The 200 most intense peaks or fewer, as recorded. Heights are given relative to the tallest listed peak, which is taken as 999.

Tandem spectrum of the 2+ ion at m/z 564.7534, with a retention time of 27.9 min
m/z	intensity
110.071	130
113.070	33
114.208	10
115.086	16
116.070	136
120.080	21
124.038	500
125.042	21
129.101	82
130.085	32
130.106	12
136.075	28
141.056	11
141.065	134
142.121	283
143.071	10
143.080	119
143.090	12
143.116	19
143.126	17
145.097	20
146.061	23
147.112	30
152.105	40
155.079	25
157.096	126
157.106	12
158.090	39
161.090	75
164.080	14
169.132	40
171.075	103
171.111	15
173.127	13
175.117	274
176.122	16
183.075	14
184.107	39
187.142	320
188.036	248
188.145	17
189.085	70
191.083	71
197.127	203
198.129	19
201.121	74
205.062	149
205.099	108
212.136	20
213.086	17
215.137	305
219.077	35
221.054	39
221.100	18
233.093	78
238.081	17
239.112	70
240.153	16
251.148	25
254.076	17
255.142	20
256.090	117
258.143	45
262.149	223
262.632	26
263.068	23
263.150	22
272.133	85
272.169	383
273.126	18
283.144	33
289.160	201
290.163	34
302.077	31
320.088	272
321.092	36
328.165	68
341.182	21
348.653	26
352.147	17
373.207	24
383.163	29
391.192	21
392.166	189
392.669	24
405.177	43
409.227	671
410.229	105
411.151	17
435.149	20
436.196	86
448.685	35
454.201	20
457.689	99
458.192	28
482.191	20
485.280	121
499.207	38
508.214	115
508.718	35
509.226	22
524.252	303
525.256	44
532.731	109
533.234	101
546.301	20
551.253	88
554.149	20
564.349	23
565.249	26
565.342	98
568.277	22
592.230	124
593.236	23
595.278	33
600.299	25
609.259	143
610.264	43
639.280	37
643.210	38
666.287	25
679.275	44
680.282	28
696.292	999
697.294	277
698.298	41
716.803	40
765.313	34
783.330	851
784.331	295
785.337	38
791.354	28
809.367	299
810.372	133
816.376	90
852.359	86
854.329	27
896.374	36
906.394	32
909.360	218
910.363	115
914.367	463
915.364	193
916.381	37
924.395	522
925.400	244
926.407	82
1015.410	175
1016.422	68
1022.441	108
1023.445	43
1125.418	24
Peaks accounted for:
175.117  y1
272.169  y2
409.227  y3
524.252  y4
639.280  y5
348.653  y6 2+
783.330  y7
392.166  y7 2+
914.367  y8
457.689  y8 2+
1015.410  y9
508.214  y9 2+
215.137  b2
157.106  y1-H2O
158.090  y1-NH3
255.142  y2-NH3
679.275  y6-NH3
765.313  y7-H2O
383.163  y7-H2O 2+
448.685  y8-H2O 2+
499.207  y9-H2O 2+
197.127  b2-H2O
328.165  b3-H2O
187.142  a2
110.071  imm. H
176.122  y1 13C
188.145  a2 13C
198.129  b2-H2O 13C
392.669  y7 2+ 13C
410.229  y3 13C
458.192  y8 2+ 13C
508.718  y9 2+ 13C
525.256  y4 13C
680.282  y6-NH3 13C
784.331  y7 13C
785.337  y7 13C2
915.364  y8 13C
1016.422  y9 13C
Candidates:
#1 ITMSGDDHPR 0.99
Chemical formula: C45H73N15O17S | Calculated mass: 1127.5030 Da | Precursor error: -9.5 ppm | Share of listed intensity explained: 39% | From protein: Prolow-density lipoprotein receptor-related protein 1 (LRP1, Q07954) | Residues: 2326-2335 | Organism: Homo sapiens | Residues the ladder does not order: none

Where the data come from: Sample source (organism): Homo sapiens. Fragmentation used: HCD.